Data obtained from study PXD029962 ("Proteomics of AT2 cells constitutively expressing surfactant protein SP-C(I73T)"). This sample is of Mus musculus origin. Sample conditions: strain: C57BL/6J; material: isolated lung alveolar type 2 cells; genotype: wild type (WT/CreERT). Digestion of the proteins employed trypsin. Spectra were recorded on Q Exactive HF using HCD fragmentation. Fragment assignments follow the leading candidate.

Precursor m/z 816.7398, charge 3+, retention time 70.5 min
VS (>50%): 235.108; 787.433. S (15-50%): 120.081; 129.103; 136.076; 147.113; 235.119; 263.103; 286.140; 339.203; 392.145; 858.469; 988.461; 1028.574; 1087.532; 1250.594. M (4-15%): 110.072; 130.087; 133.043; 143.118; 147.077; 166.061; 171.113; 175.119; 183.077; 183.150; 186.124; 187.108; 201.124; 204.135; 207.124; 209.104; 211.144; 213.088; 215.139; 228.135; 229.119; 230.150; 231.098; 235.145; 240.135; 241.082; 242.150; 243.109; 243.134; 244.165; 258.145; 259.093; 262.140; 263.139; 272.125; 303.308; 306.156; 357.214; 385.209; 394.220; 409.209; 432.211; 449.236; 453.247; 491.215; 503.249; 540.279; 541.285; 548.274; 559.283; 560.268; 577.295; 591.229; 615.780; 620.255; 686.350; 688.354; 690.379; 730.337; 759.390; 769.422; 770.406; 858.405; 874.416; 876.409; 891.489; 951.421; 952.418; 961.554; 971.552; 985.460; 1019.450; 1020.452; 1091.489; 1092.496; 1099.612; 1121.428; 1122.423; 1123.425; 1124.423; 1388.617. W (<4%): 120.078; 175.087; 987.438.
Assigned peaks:
mz,ion
120.081,Imm-F
129.103,y1-H2O
130.087,y1-NH3
143.118,internal GL-CO
147.113,y1
171.113,internal GL
183.150,internal PL-CO
201.124,internal EV-CO
211.144,internal PL
213.088,internal TE-H2O
229.119,internal EV
230.150,y2-H2O
231.098,internal TE
235.108,a2
240.135,internal EK-H2O
241.082,internal EE-H2O
242.150,internal LQ
243.109,internal QN
258.145,internal EK
259.093,internal EE
263.103,b2
339.203,internal PLQ
357.214,internal VEK
392.145,b3
394.220,y7^2
432.211,y4-NH3
449.236,y4
453.247,internal PLQN
491.215,b4
540.279,internal PLQNS
559.283,y5-H2O
560.268,y5-NH3
577.295,y5
620.255,b5
690.379,y6
730.337,b6-H2O
769.422,y7-H2O
770.406,y7-NH3
787.433,y7
858.405,b7-H2O
858.469,y8
876.409,b7
971.552,y9
1028.574,y10
1099.612,y11
ID: DFEVEKQNTEEAGLAPLQNSTK - 99%
Elemental formula: C104H166N28O40
Theoretical neutral mass: 2447.1816 Da
Precursor mass error: +6.5 ppm
Explained intensity: 56%
Bonds covered: 14 of 21